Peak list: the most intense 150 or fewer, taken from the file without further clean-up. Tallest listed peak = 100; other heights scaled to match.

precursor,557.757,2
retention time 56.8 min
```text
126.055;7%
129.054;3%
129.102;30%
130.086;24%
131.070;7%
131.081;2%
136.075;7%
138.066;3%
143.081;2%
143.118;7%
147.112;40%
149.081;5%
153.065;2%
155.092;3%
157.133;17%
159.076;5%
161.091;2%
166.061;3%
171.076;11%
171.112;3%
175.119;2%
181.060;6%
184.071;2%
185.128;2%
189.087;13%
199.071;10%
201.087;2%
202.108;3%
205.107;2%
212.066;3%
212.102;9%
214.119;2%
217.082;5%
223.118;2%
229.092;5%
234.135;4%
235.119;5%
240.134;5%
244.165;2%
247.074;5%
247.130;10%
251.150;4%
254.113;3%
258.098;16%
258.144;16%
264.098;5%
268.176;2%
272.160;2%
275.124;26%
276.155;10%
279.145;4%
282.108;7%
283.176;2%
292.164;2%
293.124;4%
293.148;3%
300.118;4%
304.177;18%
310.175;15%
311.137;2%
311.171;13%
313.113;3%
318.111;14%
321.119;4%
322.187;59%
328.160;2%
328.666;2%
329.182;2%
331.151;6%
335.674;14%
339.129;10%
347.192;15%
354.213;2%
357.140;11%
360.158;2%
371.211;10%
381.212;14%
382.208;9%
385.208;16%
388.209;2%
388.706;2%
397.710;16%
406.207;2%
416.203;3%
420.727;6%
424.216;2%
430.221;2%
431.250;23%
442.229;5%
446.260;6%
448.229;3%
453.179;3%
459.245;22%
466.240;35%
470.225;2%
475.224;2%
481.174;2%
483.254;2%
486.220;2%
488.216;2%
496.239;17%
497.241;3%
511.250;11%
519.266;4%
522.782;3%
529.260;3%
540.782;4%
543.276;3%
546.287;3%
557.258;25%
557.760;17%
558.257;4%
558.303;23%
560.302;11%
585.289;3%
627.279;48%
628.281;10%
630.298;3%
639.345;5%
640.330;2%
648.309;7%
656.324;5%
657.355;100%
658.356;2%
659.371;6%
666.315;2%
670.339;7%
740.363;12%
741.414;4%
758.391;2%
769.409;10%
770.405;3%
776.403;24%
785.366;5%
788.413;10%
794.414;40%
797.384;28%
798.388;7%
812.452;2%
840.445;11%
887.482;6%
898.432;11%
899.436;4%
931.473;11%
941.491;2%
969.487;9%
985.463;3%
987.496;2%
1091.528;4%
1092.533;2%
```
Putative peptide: ESTGIMDAYK (near certain, 99%)
Modified residues: none; Chemical formula: C47H75N11O18S; Share of listed intensity explained: 28%; Backbone bonds with an ion: 9 of 9; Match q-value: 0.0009; Organism: Marchantia polymorpha
Ions assigned: 129.102 y1-H2O, 130.086 y1-NH3, 136.075 Imm-Y, 147.112 y1, 189.087 a2, 199.071 b2-H2O, 217.082 b2, 272.160 int TGI, 292.164 y2-H2O, 293.148 y2-NH3, 300.118 b3-H2O, 310.175 y2, 318.111 int MDA, 357.140 b4-H2O, 360.158 int IMD, 381.212 y3, 470.225 b5-H2O, 481.174 int MDAY, 496.239 y4, 497.241 y4 isotope, 557.760 parent++, 558.257 parent++ isotope, 627.279 y5, 628.281 y5 isotope, 740.363 y6, 797.384 y7, 798.388 y7 isotope, 898.432 y8, 899.436 y8 isotope, 985.463 y9

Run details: Source organism: Marchantia polymorpha. The digest was prepared with trypsin. Measured on Orbitrap Exploris 480 (HCD).